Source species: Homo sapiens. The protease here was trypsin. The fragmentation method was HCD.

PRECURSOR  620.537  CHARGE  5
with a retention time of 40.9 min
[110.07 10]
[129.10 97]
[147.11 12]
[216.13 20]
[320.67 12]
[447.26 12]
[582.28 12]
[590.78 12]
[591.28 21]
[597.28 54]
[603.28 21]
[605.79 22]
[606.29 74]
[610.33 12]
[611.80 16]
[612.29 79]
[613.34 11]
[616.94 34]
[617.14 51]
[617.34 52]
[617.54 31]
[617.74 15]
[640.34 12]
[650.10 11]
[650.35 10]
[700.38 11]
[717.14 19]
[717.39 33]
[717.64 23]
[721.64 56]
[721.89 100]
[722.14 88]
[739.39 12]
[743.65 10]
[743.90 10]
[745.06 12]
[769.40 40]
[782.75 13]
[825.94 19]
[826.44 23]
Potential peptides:
1. SKSSLHLLSHETKIGSFLSNRTLDGKDK (confidence 90%)
Modified residues: none
Calculated mass: 3097.6520 Da
Measured neutral mass: 3097.649 Da
Order not fixed by the main ion series: S1-K2, S3-H6, S9-E11, T12-K13, G15-D24, G25-D27
Peaks accounted for:
ion	m/z
Imm-H	110.07
y1-H2O	129.10
y1	147.11
b2	216.13
b6(2+)	320.67
y4	447.26
b11(2+)	610.33
parent-H2O(5+)	616.94
parent-NH3(5+)	617.14
parent-NH3(5+) isotope	617.34
parent-NH3(5+) 2nd isotope	617.54
parent-NH3(5+) 3rd isotope	617.74
b6	640.34
y20(3+)	745.06
y14(2+)	769.40
y21(3+)	782.75
y15(2+)	825.94
y15(2+) isotope	826.44